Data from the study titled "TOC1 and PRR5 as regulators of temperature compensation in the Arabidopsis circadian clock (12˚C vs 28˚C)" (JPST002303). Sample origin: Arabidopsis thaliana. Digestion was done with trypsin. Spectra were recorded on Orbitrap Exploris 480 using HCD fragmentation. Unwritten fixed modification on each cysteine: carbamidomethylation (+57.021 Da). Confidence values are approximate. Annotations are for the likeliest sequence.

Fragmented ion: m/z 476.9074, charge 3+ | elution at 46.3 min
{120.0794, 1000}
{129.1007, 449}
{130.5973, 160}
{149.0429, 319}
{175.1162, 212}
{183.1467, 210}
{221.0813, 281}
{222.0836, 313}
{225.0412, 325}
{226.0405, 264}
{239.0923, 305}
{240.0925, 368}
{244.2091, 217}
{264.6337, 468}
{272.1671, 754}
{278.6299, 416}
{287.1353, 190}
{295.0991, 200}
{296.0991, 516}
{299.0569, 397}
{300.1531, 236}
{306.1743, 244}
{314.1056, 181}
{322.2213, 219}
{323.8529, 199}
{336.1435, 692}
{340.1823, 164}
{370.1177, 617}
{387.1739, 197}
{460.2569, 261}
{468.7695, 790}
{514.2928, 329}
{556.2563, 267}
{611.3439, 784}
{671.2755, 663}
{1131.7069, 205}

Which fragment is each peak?
mz,ion
175.1162,y1 +R
272.1671,y2 +P
514.2928,y4 +LE
611.3439,y5 +P
306.1743,y5 2+
556.2563,b4
278.6299,b4 2+
671.2755,b5 +D
336.1435,b5 2+
340.1823,int PLE
120.0794,immonium F

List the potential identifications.
DRFHDFPLEPR
Conf.: 99%
Next best: none close

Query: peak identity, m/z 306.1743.
mz=306.1743; ion=y5 2+; description=the last 5 residues (PLEPR), charge 2+

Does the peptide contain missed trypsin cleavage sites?
1 found, after R2.

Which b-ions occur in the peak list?
b4 and b5.